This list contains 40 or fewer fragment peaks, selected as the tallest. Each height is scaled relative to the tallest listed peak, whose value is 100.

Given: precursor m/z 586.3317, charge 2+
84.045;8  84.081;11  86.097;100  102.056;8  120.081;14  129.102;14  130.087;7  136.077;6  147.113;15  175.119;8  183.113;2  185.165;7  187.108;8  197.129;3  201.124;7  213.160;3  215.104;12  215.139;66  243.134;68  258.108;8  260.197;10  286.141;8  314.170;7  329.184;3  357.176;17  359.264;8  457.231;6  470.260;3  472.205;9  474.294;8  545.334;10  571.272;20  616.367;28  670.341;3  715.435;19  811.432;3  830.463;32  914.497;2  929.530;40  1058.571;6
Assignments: 147.113 y(1) +K | 260.197 y(2) +I | 359.264 y(3) +V | 474.294 y(4) +D | 545.334 y(5) +A | 616.367 y(6) +A | 715.435 y(7) +V | 830.463 y(8) +D | 929.530 y(9) +V | 1058.571 y(10) +E | 243.134 b(2) +LE | 457.231 b(4) +VD | 129.102 y(1)-H2O | 130.087 y(1)-NH3 | 215.139 a(2) | 185.165 internal VI-CO | 187.108 internal VD-CO | 213.160 internal VI | 215.104 internal VD | 258.108 internal AAD | 286.141 internal DVA | 314.170 internal VDV | 357.176 internal DVAA | 84.045 immonium E-H2O | 84.081 immonium K-NH3 | 86.097 immonium L/I | 102.056 immonium E
Suggested sequence: LEVDVAADVIK
Probability: 0.99
Mods: none
Molecular formula: C52H90N12O18
Calculated mass: 1170.6496 Da
Matched intensity: 87%
Bonds covered: 10 of 10
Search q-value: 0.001

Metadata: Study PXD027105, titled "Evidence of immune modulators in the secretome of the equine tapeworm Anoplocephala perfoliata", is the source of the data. Sample conditions: organism: Anoplocephala perfoliata; material: excretory-secretory products (culture supernatant of adult worms); medium: supplemented DMEM; time: 5 h in vitro maintenance. The peptides result from digestion with trypsin. MS instrument: Q Exactive HF.